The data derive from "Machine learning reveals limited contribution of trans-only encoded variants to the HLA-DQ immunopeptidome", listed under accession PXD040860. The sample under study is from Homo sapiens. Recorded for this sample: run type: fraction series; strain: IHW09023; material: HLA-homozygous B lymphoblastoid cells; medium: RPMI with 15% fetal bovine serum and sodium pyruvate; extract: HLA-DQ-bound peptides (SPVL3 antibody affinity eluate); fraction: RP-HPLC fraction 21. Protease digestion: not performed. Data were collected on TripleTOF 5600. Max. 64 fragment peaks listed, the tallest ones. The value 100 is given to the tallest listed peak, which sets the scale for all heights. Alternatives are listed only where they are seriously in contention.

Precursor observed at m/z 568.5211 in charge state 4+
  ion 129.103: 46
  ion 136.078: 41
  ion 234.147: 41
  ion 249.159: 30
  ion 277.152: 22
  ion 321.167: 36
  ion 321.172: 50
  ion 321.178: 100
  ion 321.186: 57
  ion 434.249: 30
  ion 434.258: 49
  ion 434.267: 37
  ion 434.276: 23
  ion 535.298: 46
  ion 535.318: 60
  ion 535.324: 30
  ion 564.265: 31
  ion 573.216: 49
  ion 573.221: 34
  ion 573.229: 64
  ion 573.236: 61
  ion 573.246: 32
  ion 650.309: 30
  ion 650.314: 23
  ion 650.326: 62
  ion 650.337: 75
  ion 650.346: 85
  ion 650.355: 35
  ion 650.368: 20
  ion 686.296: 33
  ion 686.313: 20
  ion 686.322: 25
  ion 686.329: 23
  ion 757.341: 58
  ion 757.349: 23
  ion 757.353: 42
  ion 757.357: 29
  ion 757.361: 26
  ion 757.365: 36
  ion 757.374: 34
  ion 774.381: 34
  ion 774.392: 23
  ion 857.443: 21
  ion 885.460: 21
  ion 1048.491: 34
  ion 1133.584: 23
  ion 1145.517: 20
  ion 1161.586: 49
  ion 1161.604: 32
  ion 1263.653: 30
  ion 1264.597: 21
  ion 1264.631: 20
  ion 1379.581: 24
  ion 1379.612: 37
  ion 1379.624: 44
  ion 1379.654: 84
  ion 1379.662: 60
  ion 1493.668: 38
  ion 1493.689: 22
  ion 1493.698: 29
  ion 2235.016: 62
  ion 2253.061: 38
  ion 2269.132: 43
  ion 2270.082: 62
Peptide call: DDRADLAKYICDNQDTISSK [very strong, 99%]
Monoisotopic mass: 2270.0485 Da | Mass error: +3.0 ppm | Share of listed intensity explained: 30% | Bonds covered: 14 of 19 | Species: Bos taurus | Residues whose order the peaks leave open: D1-D5, S19-K20
Labelled peaks:
129.103	y1-H2O+
136.078	imm Y
234.147	y2+
321.178	y3+
434.258	y4+
535.318	y5+
564.265	parent-NH3++++
573.229	b5+
650.337	y6+
686.313	b6+
757.349	b7+
885.460	b8+
1048.491	b9+
1161.586	b10+
1264.597	b11+
1379.624	b12+
1493.668	b13+